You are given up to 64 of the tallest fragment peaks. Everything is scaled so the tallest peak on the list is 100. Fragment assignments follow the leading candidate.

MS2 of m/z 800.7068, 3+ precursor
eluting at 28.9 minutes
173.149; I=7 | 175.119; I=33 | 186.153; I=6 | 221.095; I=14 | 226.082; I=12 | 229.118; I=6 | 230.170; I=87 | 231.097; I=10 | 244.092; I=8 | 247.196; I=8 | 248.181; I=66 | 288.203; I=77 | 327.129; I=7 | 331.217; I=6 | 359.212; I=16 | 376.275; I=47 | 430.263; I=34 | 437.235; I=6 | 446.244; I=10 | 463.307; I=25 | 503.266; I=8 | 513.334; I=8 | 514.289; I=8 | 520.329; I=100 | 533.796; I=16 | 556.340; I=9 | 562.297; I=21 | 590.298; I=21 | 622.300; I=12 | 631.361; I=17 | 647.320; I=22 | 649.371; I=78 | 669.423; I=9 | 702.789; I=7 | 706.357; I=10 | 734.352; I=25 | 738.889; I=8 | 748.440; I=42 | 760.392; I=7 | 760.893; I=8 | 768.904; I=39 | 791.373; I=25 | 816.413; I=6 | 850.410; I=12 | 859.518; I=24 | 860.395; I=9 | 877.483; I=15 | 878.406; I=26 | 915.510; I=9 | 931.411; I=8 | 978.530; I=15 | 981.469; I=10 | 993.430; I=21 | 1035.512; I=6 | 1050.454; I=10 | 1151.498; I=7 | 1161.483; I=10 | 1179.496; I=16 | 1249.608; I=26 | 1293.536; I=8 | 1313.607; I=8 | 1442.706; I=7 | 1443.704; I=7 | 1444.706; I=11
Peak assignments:
m/z 376.28: y1 +K[TMT6plex]
m/z 463.31: y2 +S
m/z 520.33: y3 +G
m/z 649.37: y4 +E
m/z 748.44: y5 +V
m/z 877.48: y6 +E
m/z 978.53: y7 +T
m/z 359.21: b1 +[TMT6plex]-E
m/z 446.24: b2 +S
m/z 503.27: b3 +G
m/z 590.30: b4 +S
m/z 647.32: b5 +G
m/z 734.35: b6 +S
m/z 791.37: b7 +G
m/z 878.41: b8 +S
m/z 993.43: b9 +D
m/z 1050.45: b10 +G
m/z 1179.50: b11 +E
m/z 1293.54: b12 +N
m/z 631.36: y4-H2O
m/z 860.40: b8-H2O
m/z 1161.48: b11-H2O
m/z 331.22: a1
m/z 706.36: a6
m/z 850.41: a8
m/z 1151.50: a11
m/z 226.08: EN-H2O internal
m/z 229.12: EV internal
m/z 231.10: ET internal
m/z 244.09: EN internal
m/z 230.17: whole tag
Likeliest peptide: [TMT6plex]-ESGSGSGSDGENETEVEGSK[TMT6plex], firm, 99%
Modified residues: a TMT 6/10/11-plex tag on the N-terminus and a TMT 6/10/11-plex tag on K20
Formula: C89[13C]8H156N24[15N]2O44
Precursor mass error: +0.3 ppm
Matched intensity: 58%
Bonds covered: 19 of 19
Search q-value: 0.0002
Protein: Nocturnin (cu, A8JQX3)
Protein's organism: Drosophila melanogaster

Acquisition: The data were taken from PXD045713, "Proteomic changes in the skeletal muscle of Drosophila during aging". Origin (species): Drosophila melanogaster. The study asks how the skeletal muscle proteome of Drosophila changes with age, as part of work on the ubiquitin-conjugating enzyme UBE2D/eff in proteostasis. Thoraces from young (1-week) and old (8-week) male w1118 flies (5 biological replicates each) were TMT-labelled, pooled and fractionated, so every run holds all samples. The sample: run type: fraction series; strain: w1118; material: thorax (skeletal muscle), male; mixed conditions: age 1 week and 8 weeks; fraction: 11. Cleaved with trypsin. The measurements used Orbitrap Fusion as the mass spectrometer and HCD for fragmentation.